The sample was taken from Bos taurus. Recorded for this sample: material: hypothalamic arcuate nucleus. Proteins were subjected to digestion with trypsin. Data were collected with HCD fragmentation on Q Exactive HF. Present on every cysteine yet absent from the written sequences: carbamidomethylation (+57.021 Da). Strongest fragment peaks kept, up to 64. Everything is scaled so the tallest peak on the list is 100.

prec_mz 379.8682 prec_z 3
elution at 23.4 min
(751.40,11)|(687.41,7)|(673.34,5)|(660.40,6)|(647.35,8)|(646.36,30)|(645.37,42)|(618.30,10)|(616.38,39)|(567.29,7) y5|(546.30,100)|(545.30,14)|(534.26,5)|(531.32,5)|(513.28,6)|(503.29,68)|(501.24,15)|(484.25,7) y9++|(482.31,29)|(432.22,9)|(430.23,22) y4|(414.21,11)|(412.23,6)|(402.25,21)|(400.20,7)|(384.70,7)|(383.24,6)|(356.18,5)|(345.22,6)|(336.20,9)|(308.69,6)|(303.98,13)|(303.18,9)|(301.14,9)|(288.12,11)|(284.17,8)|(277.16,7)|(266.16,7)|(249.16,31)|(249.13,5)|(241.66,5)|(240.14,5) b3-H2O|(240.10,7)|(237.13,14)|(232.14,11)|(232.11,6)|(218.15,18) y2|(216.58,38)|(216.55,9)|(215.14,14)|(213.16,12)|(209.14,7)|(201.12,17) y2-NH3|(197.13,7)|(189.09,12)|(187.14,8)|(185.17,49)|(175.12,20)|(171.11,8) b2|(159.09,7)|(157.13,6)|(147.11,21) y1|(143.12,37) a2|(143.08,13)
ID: AVSEALHPDAK [0.99]
Chemical formula: C49H80N14O17 | Calculated mass: 1136.5826 Da | Explained intensity: 15% | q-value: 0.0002 | Protein match: Type II inositol 1,4,5-trisphosphate 5-phosphatase (INPP5B, A0A3Q1LUU0) | Location: 351-361